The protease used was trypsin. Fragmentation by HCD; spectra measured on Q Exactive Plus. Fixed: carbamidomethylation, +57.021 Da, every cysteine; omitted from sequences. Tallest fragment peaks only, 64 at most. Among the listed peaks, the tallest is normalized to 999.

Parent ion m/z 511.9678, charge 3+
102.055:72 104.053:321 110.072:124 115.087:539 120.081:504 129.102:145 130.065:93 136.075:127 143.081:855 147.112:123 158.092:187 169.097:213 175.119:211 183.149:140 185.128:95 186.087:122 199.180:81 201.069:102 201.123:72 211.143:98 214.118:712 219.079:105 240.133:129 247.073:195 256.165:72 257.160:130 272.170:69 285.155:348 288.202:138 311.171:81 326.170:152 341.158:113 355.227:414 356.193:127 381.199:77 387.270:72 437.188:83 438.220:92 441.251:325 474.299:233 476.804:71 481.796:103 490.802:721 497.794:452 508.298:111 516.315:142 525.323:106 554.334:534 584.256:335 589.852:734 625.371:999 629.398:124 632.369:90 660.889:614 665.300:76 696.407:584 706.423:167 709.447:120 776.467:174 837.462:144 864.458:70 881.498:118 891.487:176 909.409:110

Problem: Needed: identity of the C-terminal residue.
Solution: Arginine (R).

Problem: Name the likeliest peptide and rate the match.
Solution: AAAAAALLGDALPRPR, 99%

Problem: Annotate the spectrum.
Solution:
175.119,y1
272.170,y2
525.323,y4
709.447,y6
355.227,y6++
881.498,y8
441.251,y8++
497.794,y9++
554.334,y10++
589.852,y11++
625.371,y12++
660.889,y13++
696.407,y14++
143.081,b2
214.118,b3
285.155,b4
356.193,b5
158.092,y1-NH3
508.298,y4-NH3
115.087,a2
257.160,a4
183.149,int LP-CO
185.128,int AL
211.143,int LP
256.165,int AAL

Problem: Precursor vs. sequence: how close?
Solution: Theory gives m/z 511.9668; the error is then +1.9 ppm.

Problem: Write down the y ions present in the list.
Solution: y1, y2, y4, y6, y8, y9, y10, y11, y12, y13 and y14.

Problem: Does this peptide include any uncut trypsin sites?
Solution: No.